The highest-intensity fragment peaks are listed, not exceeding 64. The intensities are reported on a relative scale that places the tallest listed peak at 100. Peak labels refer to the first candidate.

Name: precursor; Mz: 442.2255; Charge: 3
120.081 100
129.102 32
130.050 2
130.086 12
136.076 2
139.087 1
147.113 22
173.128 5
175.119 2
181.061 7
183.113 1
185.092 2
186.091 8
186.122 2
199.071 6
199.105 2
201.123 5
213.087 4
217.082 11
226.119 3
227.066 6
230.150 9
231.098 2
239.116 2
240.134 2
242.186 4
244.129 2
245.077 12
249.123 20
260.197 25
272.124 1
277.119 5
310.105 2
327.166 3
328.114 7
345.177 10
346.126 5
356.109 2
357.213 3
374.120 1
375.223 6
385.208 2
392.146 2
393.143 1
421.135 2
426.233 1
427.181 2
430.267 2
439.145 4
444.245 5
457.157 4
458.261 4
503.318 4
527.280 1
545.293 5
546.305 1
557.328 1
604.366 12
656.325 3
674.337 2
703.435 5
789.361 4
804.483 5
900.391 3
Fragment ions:
y1 +K: 147.113
y2 +I: 260.197
y3 +D: 375.223
y4 +K: 503.318
y5 +T: 604.366
y6 +V: 703.435
y7 +T: 804.483
b2 +FE: 277.119
b3 +D: 392.146
y1-H2O: 129.102
y1-NH3: 130.086
y2-H2O: 242.186
y3-H2O: 357.213
y8-H2O(2+): 458.261
a2: 249.123
internal TV-CO: 173.128
internal TV-H2O: 183.113
internal TV: 201.123
internal ET-H2O: 213.087
internal ED-CO: 217.082
internal ED-H2O: 227.066
internal TK: 230.150
internal ET: 231.098
internal KD: 244.129
internal ED: 245.077
internal TKD-H2O: 327.166
internal DET-H2O: 328.114
internal TKD: 345.177
internal DET: 346.126
internal EDE-H2O: 356.109
internal EDE: 374.120
internal TVTK: 430.267
internal VTKD: 444.245
imm(F): 120.081
Peptide: FEDETVTKDIK 0.99
Modified residues: none
Monoisotopic mass: 1323.6558 Da
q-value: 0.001

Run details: Digestion protease: trypsin. Spectra from Q Exactive.